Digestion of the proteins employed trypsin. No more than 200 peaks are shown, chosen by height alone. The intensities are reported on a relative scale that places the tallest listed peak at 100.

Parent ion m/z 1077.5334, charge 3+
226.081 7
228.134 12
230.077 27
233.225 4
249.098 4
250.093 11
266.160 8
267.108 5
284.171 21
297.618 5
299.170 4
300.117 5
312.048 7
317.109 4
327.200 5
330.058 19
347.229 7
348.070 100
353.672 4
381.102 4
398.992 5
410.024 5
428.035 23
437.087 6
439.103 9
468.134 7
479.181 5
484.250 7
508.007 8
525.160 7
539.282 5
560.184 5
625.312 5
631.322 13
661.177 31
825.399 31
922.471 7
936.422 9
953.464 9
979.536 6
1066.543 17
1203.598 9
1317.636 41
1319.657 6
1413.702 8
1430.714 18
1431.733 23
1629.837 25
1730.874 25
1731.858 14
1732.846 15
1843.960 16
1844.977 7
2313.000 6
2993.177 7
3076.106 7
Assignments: y2-18 at 266.160; y2 at 284.171; int QVA at 299.170; int NDS at 317.109; int VQV at 327.200; y4 at 484.250; b6 at 560.184; y5 at 631.322; y7 at 825.399; y16^2 at 922.471; y8-17 at 936.422; y8 at 953.464; y9 at 1066.543; y10 at 1203.598; y11 at 1317.636; y12-17 at 1413.702; y12 at 1430.714; y14 at 1629.837; y15 at 1730.874; y16 at 1843.960; y16+i at 1844.977
Proposed peptides: {"GENDSGSTEVQVALLTAQINHLQGHFAEHK": "80%", "DANDTGSTDVQVALLTAQINHLQGHFAEHK": "10%"}
The fragments do not clearly separate these candidates.